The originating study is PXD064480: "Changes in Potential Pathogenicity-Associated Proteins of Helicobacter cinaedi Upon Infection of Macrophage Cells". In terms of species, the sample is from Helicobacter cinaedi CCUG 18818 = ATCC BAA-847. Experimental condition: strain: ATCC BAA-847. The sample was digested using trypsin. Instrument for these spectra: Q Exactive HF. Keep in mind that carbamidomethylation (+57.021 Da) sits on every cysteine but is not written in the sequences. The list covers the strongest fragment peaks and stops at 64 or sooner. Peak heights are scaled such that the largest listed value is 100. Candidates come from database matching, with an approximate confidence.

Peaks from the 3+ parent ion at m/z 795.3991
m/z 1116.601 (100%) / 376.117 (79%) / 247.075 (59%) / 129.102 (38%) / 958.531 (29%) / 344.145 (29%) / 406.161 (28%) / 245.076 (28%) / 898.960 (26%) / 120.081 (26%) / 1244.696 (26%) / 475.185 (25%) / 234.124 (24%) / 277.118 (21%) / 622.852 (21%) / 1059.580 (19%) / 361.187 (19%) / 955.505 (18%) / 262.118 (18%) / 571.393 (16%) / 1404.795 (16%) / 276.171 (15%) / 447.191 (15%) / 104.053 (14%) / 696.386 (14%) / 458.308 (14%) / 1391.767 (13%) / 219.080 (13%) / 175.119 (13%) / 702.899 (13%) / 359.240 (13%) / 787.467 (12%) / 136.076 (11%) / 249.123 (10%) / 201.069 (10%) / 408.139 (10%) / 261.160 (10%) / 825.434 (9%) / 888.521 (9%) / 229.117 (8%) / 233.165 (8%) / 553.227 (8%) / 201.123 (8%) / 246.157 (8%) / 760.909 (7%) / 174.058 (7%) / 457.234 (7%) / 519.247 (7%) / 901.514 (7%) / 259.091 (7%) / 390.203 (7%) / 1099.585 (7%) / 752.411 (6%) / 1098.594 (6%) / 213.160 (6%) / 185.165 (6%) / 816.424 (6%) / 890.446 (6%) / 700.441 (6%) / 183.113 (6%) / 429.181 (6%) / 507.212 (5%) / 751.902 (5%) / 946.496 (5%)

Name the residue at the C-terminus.
The residue is arginine (R).

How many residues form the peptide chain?
A total of 21 residues.

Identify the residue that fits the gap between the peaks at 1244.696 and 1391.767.
They sit 147.071 apart, and that matches phenylalanine (F) (residue mass 147.068).

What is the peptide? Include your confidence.
MDEVIFEEFKGTGNSEIVLAR, 99%

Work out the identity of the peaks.
imm(M) = 104.053, imm(F) = 120.081, y1 = 175.119, int. VI-CO = 185.165, int. EV-CO = 201.123, int. VI = 213.160, a2 = 219.080, int. EV = 229.117, int. IF-CO = 233.165, int. DE = 245.076, y2 = 246.157, b2 = 247.075, int. FE-CO = 249.123, int. EE = 259.091, int. IF = 261.160, int. FK = 276.171, int. FE = 277.118, int. DEV = 344.145, y3 = 359.240, b3 = 376.117, int. IFE = 390.203, int. FEE = 406.161, a4 = 447.191, y4 = 458.308, b4 = 475.185, int. IFEE = 519.247, int. FEEF = 553.227, y5 = 571.393, y12²⁺ = 622.852, y13²⁺ = 696.386, y6 = 700.441, y14-H2O²⁺ = 751.902, y14²⁺ = 760.909, y7 = 787.467, y15-H2O²⁺ = 816.424, y15²⁺ = 825.434, y16-NH3²⁺ = 890.446, y16²⁺ = 898.960, y8 = 901.514, y17-H2O²⁺ = 946.496, y17²⁺ = 955.505, y9 = 958.531, y10 = 1059.580, y11-H2O = 1098.594, y11-NH3 = 1099.585, y11 = 1116.601, y12 = 1244.696, y13 = 1391.767

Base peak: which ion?
m/z 1116.601 is assigned as y11, that is, the last 11 residues (GTGNSEIVLAR), charge 1+.

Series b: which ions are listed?
b2, b3 and b4.

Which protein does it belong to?
Transcription termination factor Rho (rho, A0AAI8QH47), residues 337 to 357.

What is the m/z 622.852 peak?
It is y12²⁺ at m/z 622.852: the last 12 residues (KGTGNSEIVLAR), charge 2+.